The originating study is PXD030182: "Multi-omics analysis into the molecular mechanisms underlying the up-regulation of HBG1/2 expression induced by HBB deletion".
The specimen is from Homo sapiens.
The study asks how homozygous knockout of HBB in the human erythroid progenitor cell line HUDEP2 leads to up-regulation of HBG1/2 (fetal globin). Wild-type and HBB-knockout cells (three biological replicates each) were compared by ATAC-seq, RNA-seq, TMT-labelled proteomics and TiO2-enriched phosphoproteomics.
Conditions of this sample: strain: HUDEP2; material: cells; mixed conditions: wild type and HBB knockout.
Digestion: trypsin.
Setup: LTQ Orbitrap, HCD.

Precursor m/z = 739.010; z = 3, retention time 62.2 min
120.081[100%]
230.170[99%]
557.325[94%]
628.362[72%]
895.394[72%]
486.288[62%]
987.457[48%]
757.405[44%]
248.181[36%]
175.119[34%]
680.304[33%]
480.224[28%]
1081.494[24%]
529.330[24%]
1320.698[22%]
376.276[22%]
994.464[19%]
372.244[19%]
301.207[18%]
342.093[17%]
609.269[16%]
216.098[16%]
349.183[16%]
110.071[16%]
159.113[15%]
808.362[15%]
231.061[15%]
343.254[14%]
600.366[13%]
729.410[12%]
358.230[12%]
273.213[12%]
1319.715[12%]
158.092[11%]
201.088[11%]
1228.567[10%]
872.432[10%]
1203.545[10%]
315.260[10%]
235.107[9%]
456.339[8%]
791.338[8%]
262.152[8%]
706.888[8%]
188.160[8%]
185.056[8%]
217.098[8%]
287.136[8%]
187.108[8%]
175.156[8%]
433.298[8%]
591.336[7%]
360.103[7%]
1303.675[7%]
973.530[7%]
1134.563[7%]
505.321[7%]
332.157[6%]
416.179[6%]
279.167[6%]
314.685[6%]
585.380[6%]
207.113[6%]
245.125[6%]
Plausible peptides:
1. [TMT6plex]-AANAAEN[Deamidated]DFSVSQAEMSSR | 99%
Cleavages seen: 18 of 18; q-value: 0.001; Protein match: ATP-binding cassette sub-family F member 1 (ABCF1, Q8NE71); Protein positions: 276-294
Peak identities:
120.081  imm. F
158.092  y1-NH3
159.113  internal SV-CO
175.119  y1
187.108  internal SV
201.088  internal AE
207.113  internal FS-CO
216.098  internal SQ
217.098  internal FS-H2O
230.170  cleaved tag
231.061  internal N[Deamidated]D
235.107  internal FS
245.125  y2-NH3
262.152  y2
273.213  a1
287.136  internal SQA
301.207  b1
332.157  y3-NH3
342.093  internal EN[Deamidated]D-H2O
349.183  y3
360.103  internal EN[Deamidated]D
372.244  b2
416.179  internal SQAE
480.224  y4
486.288  b3
529.330  a4
557.325  b4
600.366  a5
609.269  y5
628.362  b5
680.304  y6
729.410  a6
757.405  b6
791.338  y7-NH3
808.362  y7
872.432  b7
895.394  y8
987.457  b8
994.464  y9
1081.494  y10
1203.545  b10-H2O
1228.567  y11